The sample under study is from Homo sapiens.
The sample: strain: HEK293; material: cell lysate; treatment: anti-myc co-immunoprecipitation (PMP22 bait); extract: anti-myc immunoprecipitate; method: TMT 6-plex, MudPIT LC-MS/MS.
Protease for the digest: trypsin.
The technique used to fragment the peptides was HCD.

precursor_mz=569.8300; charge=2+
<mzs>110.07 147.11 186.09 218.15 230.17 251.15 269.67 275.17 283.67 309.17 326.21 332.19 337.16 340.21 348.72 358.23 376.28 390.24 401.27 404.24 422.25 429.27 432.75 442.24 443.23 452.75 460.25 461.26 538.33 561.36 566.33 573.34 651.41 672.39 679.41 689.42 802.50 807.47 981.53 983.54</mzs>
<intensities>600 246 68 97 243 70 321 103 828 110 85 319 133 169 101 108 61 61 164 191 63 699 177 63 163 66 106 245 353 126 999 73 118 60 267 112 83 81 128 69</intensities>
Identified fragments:
376.28 → y1 +K(tmt)
561.36 → y4 +GGA
689.42 → y5 +Q
802.50 → y6 +L
337.16 → b4
672.39 → y5-NH3
309.17 → a4
110.07 → Imm-H
230.17 → whole tag
Best candidate: AGAHLQGGAK(tmt) (0.85); or something else (0.15)
Modifications: a TMT 6/10/11-plex tag on K10 | Formula: C46[13C]4H84N15[15N]O14 | Theoretical neutral mass: 1137.6457 Da | Protein: Glyceraldehyde-3-phosphate dehydrogenase (GAPDH, P04406) | Protein positions: 108-117 | Taxon: Homo sapiens | Measured neutral mass: 1137.645 Da